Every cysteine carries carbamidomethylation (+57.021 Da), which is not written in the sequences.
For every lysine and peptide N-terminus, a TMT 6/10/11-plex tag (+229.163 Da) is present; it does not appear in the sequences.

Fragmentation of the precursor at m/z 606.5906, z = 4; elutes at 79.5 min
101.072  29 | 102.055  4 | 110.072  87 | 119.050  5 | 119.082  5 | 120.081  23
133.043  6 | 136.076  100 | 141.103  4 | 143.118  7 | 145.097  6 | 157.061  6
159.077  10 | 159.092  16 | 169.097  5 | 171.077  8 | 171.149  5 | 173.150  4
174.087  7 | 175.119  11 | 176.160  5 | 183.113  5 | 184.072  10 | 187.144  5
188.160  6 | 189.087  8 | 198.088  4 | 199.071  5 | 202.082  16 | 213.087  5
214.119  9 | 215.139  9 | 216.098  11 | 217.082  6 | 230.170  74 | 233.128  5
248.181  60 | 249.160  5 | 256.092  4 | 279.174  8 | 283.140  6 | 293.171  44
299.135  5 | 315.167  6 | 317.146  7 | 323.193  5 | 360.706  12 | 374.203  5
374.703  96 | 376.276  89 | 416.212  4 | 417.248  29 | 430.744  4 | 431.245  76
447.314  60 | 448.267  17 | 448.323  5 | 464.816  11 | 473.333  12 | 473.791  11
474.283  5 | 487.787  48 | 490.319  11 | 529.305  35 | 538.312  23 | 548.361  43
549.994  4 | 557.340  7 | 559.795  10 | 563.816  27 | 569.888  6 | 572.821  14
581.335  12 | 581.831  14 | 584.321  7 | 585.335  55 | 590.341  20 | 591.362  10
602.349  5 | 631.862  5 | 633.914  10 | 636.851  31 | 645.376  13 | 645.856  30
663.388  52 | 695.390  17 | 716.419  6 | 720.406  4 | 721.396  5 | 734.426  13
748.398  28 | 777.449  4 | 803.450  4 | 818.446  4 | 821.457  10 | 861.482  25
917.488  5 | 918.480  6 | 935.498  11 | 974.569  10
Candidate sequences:
1. FAHYIITSQVVNSADTAK | very high
Error: +2.9 ppm
Explained intensity: 75%
From protein: Inter-alpha-trypsin inhibitor heavy chain H1 (ITIH1, Q0VCM5)
Measured neutral mass: 2422.333 Da
Stretches of unproven order: F1-H3
Matched peaks: 101.072 -> imm Q, 110.072 -> imm H, 120.081 -> imm F, 136.076 -> imm Y, 159.077 -> internal SA, 171.077 -> internal TS-H2O, 174.087 -> internal NS-CO, 184.072 -> internal NS-H2O, 187.144 -> internal IT-CO, 189.087 -> internal TS, 198.088 -> internal SQ-H2O, 199.071 -> internal DT-H2O, 202.082 -> internal NS, 214.119 -> internal VN, 215.139 -> internal IT, 216.098 -> internal SQ, 217.082 -> internal DT, 230.170 -> cleaved tag, 293.171 -> b3²⁺, 299.135 -> internal TSQ-H2O, 315.167 -> internal SQV, 317.146 -> internal TSQ, 323.193 -> y4-H2O²⁺, 374.703 -> b4²⁺, 376.276 -> y1, 416.212 -> internal TSQV, 431.245 -> b5²⁺, 447.314 -> y2, 487.787 -> b6²⁺, 529.305 -> b7-H2O²⁺, 538.312 -> b7²⁺, 548.361 -> y3, 557.340 -> a3, 572.821 -> b8-H2O²⁺, 581.831 -> b8²⁺, 585.335 -> b3, 636.851 -> b9-H2O²⁺, 645.376 -> y4-H2O, 645.856 -> b9²⁺, 663.388 -> y4, 695.390 -> b10²⁺, 716.419 -> y5-H2O, 720.406 -> a4, 734.426 -> y5, 748.398 -> b4, 803.450 -> y6-H2O, 821.457 -> y6, 861.482 -> b5, 917.488 -> y7-H2O, 918.480 -> y7-NH3, 935.498 -> y7, 974.569 -> b6

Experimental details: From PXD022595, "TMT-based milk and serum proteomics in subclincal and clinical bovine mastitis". In terms of species, the sample is from Bos taurus. Sample details: material: serum. The digestion used trypsin. Acquired on Q Exactive.